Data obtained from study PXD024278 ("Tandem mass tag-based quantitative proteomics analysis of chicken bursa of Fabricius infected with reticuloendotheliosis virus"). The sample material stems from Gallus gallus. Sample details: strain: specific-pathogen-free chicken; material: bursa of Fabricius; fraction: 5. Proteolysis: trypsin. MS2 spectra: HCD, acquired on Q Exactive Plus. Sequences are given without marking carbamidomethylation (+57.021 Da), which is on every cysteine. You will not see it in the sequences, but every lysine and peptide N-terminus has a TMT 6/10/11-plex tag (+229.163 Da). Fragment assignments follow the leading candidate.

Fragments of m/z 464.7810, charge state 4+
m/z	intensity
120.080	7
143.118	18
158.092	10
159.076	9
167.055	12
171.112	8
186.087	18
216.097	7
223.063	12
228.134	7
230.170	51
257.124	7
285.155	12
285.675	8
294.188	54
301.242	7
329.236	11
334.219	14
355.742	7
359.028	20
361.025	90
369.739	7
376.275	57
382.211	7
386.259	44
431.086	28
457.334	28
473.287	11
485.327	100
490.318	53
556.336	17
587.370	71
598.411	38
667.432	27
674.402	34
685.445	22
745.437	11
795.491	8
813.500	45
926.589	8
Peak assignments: internal-GI-CO (143.12), internal-NA-CO (158.09), internal-SA (159.08), internal-GI (171.11), internal-NA (186.09), internal-SAG (216.10), internal-IN (228.13), intact tag (230.17), internal-NAA (257.12), internal-GIN (285.16), y3-NH3^2 (285.68), y3^2 (294.19), a1 (301.24), b1 (329.24), y1 (376.28), b2 (386.26), a3 (457.33), y2-NH3 (473.29), b3 (485.33), y2 (490.32), y3 (587.37), b4 (598.41), b5-H2O (667.43), y4 (674.40), b5 (685.45), y5 (745.44), b7-H2O (795.49), b7 (813.50), b8 (926.59)
Proposed sequence: VGVLSAGINAASPNK
Confidence: secure, 99%
Elemental formula: C76[13C]8H144N20[15N]2O24
Calculated mass: 1855.0933 Da
Intensity explained: 78%
Backbone bonds with an ion: 12 of 14
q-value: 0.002
Order taken from the database: A6-G7, N9-A10